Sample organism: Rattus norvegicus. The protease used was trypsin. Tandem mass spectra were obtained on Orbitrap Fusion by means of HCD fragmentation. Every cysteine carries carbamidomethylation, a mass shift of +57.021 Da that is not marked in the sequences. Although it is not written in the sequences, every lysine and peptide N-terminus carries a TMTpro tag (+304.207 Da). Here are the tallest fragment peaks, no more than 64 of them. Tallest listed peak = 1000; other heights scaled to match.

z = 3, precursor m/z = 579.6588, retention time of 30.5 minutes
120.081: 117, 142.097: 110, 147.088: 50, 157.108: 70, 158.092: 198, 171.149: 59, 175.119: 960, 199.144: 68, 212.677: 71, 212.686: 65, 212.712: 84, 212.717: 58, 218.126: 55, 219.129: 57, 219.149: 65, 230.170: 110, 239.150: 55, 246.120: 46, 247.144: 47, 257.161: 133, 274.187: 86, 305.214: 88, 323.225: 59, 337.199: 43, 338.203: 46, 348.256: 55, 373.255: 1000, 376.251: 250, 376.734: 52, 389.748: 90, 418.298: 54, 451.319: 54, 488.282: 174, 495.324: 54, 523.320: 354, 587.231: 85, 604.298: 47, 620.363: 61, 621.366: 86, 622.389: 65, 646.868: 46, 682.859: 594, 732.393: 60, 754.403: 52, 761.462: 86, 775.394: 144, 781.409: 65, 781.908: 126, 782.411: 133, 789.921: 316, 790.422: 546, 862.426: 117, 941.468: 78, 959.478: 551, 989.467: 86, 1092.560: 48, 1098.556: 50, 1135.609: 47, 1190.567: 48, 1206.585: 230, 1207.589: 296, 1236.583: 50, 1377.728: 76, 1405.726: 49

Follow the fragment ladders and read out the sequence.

From precursor m/z 579.6588 and charge 3+, the neutral mass comes to 1735.955 Da.

Reading the y ions from the C-terminus, with water plus a proton (19.018) as the start:
y1 175.119: +156.101 = R
y2 274.187: +99.068 = V
y3 373.255: +99.068 = V
y4 488.282: +115.027 = D
y 775.394: +287.112 = a gap consistent with T + W
y 862.426: +87.032 = S
y 959.478: +97.052 = P
Going from the last y ion to the whole peptide (MH+): 777.48 = residues left unassigned

b series from the N-terminal end, starting value H+ (1.007):
b1 376.251: +375.244 = A with the terminal +304.21
b2 523.320: +147.069 = F
b3 622.389: +99.069 = V

The complement of y 959.478 lies 156.10 from b 622.389: R

Result: AFVRPS[287.112 Da]DVVR, incomplete where a mass is shown.

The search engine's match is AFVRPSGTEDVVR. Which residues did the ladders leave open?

Gap 287.112 -> GTE (287.112)
Calculated mass 1735.954 Da; observed 1735.955 Da.

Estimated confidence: 0.99
Annotated peaks:
* 120.081 = imm. F
* 157.108 = y1-18
* 158.092 = y1-17
* 171.149 = internal VV-28
* 175.119 = y1
* 199.144 = internal VV
* 219.149 = internal FV-28
* 247.144 = internal FV
* 257.161 = y2-17
* 274.187 = y2
* 305.214 = whole tag
* 348.256 = a1
* 373.255 = y3
* 376.251 = b1
* 389.748 = b4^2
* 488.282 = y4
* 495.324 = a2
* 523.320 = b2
* 587.231 = internal PSGTED
* 622.389 = b3
* 682.859 = b10^2
* 732.393 = b11^2
* 761.462 = b4-17
* 775.394 = y7
* 862.426 = y8
* 941.468 = y9-18
* 959.478 = y9
* 1098.556 = y10-17